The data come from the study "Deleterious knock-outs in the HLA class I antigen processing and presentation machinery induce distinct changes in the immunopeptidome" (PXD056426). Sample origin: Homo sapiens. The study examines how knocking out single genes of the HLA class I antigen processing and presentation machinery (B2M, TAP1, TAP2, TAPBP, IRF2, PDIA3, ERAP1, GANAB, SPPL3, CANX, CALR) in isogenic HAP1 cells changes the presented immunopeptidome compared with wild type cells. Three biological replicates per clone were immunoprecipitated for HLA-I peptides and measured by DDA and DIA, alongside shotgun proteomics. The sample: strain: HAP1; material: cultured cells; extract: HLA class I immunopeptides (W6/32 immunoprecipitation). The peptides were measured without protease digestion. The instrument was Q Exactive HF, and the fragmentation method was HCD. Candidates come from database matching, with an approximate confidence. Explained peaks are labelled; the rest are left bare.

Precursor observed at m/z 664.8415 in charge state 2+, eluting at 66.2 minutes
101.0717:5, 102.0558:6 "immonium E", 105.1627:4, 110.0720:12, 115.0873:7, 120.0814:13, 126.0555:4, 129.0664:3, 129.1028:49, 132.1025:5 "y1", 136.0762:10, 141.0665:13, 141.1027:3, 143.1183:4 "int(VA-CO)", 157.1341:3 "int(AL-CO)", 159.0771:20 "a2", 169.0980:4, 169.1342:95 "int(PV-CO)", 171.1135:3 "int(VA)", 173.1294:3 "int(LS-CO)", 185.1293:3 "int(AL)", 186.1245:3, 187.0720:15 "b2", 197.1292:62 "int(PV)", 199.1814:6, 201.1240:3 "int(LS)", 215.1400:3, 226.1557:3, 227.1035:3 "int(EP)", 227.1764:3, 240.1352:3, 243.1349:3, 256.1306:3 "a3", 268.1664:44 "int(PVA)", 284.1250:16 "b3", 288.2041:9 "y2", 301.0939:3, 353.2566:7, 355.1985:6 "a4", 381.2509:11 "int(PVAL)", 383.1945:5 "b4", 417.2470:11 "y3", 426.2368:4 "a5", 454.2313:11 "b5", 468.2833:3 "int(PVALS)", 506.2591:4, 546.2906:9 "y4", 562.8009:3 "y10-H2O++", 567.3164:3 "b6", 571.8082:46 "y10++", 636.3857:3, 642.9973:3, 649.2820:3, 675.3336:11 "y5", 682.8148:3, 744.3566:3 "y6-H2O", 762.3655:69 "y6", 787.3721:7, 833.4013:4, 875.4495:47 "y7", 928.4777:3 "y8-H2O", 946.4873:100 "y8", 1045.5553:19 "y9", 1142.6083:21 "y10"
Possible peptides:
  GEPVALSEEERL | firm, 99%
PTMs: none; Chemical formula: C56H93N15O22; Calculated mass: 1327.6620 Da; Precursor error: +4.9 ppm; Bonds covered: 10 of 11; From protein: Splicing factor 3B subunit 2 (SF3B2, Q13435); Protein positions: 136-147